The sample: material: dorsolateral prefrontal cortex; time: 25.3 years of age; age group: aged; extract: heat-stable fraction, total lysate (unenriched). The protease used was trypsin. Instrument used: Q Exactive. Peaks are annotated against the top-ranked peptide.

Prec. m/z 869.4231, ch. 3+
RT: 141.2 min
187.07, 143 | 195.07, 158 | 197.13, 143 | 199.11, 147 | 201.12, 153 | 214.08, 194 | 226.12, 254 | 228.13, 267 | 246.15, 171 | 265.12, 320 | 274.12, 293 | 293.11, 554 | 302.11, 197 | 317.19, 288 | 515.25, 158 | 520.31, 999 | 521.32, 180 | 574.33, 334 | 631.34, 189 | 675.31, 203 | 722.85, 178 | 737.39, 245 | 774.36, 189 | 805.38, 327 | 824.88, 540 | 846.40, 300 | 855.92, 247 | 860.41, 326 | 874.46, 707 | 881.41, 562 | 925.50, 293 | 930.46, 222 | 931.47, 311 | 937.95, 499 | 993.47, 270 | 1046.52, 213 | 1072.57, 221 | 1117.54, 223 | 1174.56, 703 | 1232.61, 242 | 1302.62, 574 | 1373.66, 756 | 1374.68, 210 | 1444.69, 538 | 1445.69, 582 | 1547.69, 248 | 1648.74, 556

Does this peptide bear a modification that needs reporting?
No, none to report.

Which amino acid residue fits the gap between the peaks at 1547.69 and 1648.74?
The spacing of 101.05 matches threonine (T), whose residue mass is 101.05.

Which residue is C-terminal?
The residue is arginine (R).

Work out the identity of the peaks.
y13+ 1373.66, y8+ 874.46, y11+ 1174.56, y14+ iso1 1445.69, y12+ 1302.62, y17++ 881.41, y16+ 1648.74, y16++ 824.88, y14+ 1444.69, y18++ 937.95, y6+ 574.33, internal-YT 265.12, y3+ 317.19, y19-NH3++ 993.47, b3+ 228.13, y15+ 1547.69, y7+ 737.39, y10+ 1117.54, y15++ 774.36, y14++ 722.85, y2+ 246.15

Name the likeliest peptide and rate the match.
  AVGSSMAQLLTCAAQGNEHYTGVAAR, probability 0.99

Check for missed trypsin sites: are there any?
Zero.

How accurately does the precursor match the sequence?
The error is +3.7 ppm relative to the theoretical m/z of 869.4198.

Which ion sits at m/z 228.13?
m/z 228.13 corresponds to b3+, i.e. the first 3 residues (AVG), charge 1+.

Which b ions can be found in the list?
b3.